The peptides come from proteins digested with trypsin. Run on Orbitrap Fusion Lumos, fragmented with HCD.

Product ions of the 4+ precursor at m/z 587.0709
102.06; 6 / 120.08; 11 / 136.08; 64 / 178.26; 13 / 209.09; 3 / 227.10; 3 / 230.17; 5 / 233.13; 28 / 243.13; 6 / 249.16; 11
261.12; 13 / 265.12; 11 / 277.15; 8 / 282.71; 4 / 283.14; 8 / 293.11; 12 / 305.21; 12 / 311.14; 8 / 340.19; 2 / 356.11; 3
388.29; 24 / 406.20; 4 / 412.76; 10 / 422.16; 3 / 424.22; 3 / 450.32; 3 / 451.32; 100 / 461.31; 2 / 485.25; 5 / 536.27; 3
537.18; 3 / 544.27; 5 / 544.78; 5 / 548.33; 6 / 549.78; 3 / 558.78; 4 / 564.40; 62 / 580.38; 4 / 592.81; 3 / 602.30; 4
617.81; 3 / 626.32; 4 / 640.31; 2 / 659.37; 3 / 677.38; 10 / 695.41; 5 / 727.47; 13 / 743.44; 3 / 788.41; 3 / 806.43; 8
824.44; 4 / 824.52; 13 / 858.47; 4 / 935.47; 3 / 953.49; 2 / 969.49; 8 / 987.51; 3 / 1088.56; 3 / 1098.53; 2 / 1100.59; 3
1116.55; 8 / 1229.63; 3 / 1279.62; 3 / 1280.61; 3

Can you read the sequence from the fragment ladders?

The precursor appears at m/z 587.0709 with charge 4+; its neutral mass is 2344.254 Da.

Start at 19.018 (water plus a proton) and follow the y series from the C-terminus:
y1 451.32: +432.30 = K(+304.21)
y2 564.40: +113.08 = L/I
y3 727.47: +163.07 = Y
y4 824.52: +97.05 = P
From the final y ion to the full peptide (MH+): 1520.74 = a gap that this step does not resolve

b ladder from the N-terminus, baseline proton = 1.007:
b2 293.11: +292.10 = a gap that could be E + Y
b3 422.16: +129.05 = E
b4 537.18: +115.02 = D
b5 969.49: +432.31 = K(+304.21)
b6 1116.55: +147.06 = F
b7 1279.62: +163.07 = Y

From b 1279.62, y 824.52 and the neutral mass: 242.13 = a gap that could be E + L/I

These singly charged ions give only part of the sequence: [292.10 Da]EDK(+304.21)FY[242.13 Da]PYLK(+304.21). Leu and Ile weigh the same, so both are written L.

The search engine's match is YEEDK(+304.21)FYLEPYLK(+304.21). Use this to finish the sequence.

- YE: calculated 292.106, observed 292.10
- LE: calculated 242.127, observed 242.13
Its calculated mass is 2344.249 Da, and the precursor gives 2344.254.

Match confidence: near certain
What each peak is: 102.06 is imm. E, 120.08 is imm. F, 136.08 is imm. Y, 209.09 is internal EP-H2O, 227.10 is internal EP, 233.13 is internal PY-CO, 243.13 is internal LE, 249.16 is internal YL-CO, 261.12 is internal PY, 265.12 is a2, 277.15 is internal YL, 282.71 is y2²⁺, 283.14 is internal FY-CO, 293.11 is b2, 305.21 is cleaved tag, 311.14 is internal FY, 340.19 is internal LEP, 406.20 is internal YLE, 412.76 is y4²⁺, 422.16 is b3, 424.22 is internal FYL, 451.32 is y1, 485.25 is b5²⁺, 537.18 is b4, 548.33 is internal DK(+304.21), 549.78 is b6-H2O²⁺, 558.78 is b6²⁺, 564.40 is y2, 580.38 is internal K(+304.21)F, 640.31 is b7²⁺, 659.37 is internal EDK(+304.21)-H2O, 677.38 is internal EDK(+304.21), 695.41 is internal DK(+304.21)F, 727.47 is y3, 743.44 is internal K(+304.21)FY, 806.43 is internal EEDK(+304.21), 824.44 is internal EDK(+304.21)F, 824.52 is y4, 858.47 is internal DK(+304.21)FY, 969.49 is b5, 1088.56 is a6, 1116.55 is b6, 1279.62 is b7, 1280.61 is b7 13C